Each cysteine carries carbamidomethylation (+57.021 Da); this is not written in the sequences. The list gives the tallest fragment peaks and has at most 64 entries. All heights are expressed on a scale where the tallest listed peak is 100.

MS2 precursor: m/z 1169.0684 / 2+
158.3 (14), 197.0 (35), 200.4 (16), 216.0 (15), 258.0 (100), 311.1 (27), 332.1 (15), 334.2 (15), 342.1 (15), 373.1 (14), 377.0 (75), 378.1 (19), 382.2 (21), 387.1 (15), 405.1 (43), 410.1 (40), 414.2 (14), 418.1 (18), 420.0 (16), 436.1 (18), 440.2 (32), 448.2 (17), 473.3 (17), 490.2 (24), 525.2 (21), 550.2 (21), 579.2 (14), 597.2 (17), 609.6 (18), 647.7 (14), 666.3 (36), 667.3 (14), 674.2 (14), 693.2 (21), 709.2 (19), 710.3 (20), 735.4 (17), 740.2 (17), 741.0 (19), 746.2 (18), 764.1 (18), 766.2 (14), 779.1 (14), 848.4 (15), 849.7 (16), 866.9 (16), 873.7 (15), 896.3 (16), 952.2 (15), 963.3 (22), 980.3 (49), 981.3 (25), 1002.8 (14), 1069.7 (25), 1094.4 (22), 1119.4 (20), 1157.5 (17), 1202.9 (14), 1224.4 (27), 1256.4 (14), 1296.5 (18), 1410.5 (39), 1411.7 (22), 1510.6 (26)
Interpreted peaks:
y6: 666.3
y9 +NTV: 980.3
y11 +MI: 1224.4
y13 +DA: 1410.5
b3 +AAD: 258.0
b4 +F: 405.1
y8-H2O: 848.4
y9-NH3: 963.3
b4-H2O: 387.1
b6-H2O: 597.2
a4: 377.0
a5: 490.2
y6 isotope: 667.3
y9 isotope: 981.3
y13 isotope: 1411.7
Peptide call: AADFIPVNVDAMINTVTDDSTK - very likely, 90%
Modified residues: none
Calculated monoisotopic mass: 2336.1206 Da
Explained intensity: 37%
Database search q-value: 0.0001
Source protein: Thioredoxin-like fold domain-containing protein (Tery_3215, Q10ZJ0)
Protein positions: 104-125
Stretches of unproven order: A1-D3, I5-V9, D10-A11, M12-I13, N14-V16, T17-K22

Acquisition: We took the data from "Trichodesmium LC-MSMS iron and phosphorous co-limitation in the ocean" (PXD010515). This one is from Trichodesmium erythraeum IMS101. Sample conditions: strain: IMS101. Digested with trypsin. The experiment used Orbitrap Fusion as its mass spectrometer. Fragment masses are of low resolution, good to about 0.5 m/z.